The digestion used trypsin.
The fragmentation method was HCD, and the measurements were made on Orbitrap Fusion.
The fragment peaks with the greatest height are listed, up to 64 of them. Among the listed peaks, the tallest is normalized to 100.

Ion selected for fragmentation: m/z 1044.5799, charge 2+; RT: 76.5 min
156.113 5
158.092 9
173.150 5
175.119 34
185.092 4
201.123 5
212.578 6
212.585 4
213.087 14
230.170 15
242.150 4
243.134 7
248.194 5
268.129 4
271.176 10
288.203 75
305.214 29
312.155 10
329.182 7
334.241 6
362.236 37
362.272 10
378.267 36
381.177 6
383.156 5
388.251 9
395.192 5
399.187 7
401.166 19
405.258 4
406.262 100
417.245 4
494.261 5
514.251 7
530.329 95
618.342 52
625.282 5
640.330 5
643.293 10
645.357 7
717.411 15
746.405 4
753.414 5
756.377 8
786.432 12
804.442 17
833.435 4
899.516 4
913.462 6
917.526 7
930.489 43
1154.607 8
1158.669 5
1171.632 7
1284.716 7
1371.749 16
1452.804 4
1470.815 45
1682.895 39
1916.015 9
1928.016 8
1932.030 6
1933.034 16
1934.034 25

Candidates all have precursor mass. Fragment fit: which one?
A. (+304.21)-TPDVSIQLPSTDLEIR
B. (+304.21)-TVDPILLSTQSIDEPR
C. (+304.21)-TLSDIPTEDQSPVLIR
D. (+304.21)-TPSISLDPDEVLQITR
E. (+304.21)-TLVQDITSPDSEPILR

(+304.21)-TPDVSIQLPSTDLEIR, listed as A. Tally of matched b and y ions: 19 for A, 5 for B, 4 for C, 3 for D and 4 for E.

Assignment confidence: 99%
Peaks accounted for: y1-NH3 = 158.092 | y1 = 175.119 | internal-PS = 185.092 | internal-SI = 201.123 | internal-PD = 213.087 | internal-IQ = 242.150 | internal-LE = 243.134 | y2-NH3 = 271.176 | y2 = 288.203 | tag ion = 305.214 | internal-PDV = 312.155 | internal-SIQ = 329.182 | a1 = 378.267 | internal-PDVS = 399.187 | internal-PSTD = 401.166 | b1 = 406.262 | y3 = 417.245 | internal-PSTDL = 514.251 | y4 = 530.329 | b3 = 618.342 | internal-PDVSIQ = 640.330 | internal-PSTDLE = 643.293 | y5 = 645.357 | b4 = 717.411 | y6 = 746.405 | b5-H2O = 786.432 | b5 = 804.442 | y7 = 833.435 | b6-H2O = 899.516 | y8-NH3 = 913.462 | b6 = 917.526 | y8 = 930.489 | y10-NH3 = 1154.607 | b8 = 1158.669 | y10 = 1171.632 | y11 = 1284.716 | y12 = 1371.749 | y13-H2O = 1452.804 | y13 = 1470.815 | y15 = 1682.895